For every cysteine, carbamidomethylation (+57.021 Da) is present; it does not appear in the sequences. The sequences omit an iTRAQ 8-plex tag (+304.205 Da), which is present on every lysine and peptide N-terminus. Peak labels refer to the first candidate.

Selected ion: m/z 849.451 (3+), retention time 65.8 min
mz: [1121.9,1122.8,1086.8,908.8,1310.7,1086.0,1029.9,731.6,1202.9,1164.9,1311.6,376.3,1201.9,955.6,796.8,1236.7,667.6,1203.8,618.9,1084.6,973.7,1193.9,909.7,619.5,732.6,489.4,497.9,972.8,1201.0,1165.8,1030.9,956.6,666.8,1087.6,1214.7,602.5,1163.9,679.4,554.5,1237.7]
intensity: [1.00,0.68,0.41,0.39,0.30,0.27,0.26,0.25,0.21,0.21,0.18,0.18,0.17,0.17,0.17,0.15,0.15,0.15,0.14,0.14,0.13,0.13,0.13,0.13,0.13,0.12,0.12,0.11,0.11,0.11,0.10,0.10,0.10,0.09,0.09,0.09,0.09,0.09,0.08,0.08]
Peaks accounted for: no ion series assigned
Call: none found
Observed mass: 2545.331 Da

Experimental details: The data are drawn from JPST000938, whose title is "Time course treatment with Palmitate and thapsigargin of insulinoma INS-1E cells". Sample from Rattus rattus. The sample: material: INS-1E insulinoma cells; strain: INS-1E. Proteins were cut into peptides with trypsin. Run on LTQ Orbitrap Velos, fragmented with CID. The fragment scans are low resolution (about ±0.5 m/z).